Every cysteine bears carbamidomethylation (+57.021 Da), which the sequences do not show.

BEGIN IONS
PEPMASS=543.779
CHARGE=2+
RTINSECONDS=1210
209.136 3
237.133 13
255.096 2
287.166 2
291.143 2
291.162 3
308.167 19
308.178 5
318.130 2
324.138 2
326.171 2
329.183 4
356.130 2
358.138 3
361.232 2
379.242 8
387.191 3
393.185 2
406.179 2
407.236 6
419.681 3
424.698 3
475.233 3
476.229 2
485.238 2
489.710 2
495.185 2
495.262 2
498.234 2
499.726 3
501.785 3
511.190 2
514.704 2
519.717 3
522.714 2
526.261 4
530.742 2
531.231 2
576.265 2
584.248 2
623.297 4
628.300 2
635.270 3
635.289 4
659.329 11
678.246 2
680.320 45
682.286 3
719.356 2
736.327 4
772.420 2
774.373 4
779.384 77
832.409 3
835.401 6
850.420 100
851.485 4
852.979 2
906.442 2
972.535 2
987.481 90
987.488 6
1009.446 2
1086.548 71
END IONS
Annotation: 209.14 is a2; 237.13 is b2; 308.17 is b3; 379.24 is a4; 407.24 is b4; 475.23 is y4-NH3; 623.30 is y5; 680.32 is y6; 779.38 is y7; 850.42 is y8; 987.48 is y9; 1086.55 is precursor
Candidate: VHAVGMYGPR
Match probability: 0.99
Modified residues: none
Formula: C48H75N15O12S
Calculated mass: 1085.5440 Da
Matched intensity: 75%
Bond coverage: 5 of 9
Source protein: 5-aminolevulinate synthase (CCNA_01417, A0A0H3C6H4)
Position in protein: 216-225
Neutral mass: 1085.543 Da
Stretches of unproven order: M6-R10

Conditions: The origin of the sample is Caulobacter vibrioides NA1000. Experimental condition: strain: NA1000; medium: PYE. Digestion enzyme: trypsin. Measured on timsTOF Pro.